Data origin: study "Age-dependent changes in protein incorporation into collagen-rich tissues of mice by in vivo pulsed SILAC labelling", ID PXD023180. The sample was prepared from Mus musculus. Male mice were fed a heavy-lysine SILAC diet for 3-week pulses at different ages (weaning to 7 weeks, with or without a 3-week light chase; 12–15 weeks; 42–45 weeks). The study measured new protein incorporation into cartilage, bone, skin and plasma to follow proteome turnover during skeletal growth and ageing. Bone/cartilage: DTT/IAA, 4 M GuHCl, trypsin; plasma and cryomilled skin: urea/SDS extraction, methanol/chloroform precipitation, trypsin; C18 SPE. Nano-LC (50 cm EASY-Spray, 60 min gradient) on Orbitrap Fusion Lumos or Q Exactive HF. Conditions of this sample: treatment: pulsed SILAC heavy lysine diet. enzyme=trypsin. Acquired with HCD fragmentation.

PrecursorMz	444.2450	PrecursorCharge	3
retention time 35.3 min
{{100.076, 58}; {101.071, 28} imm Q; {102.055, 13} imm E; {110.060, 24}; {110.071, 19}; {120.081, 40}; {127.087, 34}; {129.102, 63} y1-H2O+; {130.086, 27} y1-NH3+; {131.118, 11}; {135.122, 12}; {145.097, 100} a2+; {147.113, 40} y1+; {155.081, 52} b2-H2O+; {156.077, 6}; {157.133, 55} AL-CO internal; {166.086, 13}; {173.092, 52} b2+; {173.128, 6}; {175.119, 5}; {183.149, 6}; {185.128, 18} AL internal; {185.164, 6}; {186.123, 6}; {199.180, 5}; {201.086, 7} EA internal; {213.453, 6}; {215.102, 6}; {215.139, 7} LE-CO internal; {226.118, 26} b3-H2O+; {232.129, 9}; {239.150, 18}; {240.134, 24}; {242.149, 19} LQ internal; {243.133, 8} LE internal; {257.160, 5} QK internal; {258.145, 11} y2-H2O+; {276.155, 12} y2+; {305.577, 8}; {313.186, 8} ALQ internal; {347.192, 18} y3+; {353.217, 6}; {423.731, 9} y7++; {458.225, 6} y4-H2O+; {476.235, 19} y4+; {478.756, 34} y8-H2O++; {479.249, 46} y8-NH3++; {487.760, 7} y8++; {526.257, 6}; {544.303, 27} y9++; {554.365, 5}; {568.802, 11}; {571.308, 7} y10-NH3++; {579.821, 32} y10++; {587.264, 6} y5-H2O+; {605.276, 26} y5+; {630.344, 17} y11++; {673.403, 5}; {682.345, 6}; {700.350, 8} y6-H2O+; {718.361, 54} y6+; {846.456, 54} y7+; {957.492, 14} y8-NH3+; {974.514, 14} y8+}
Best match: ATALQKLEEAEK 0.99
Molecular formula: C57H99N15O21; Intensity explained: 72%; Backbone bonds with an ion: 11 of 11; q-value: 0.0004; Specificity: one end was not made by the enzyme; Stretches of unproven order: none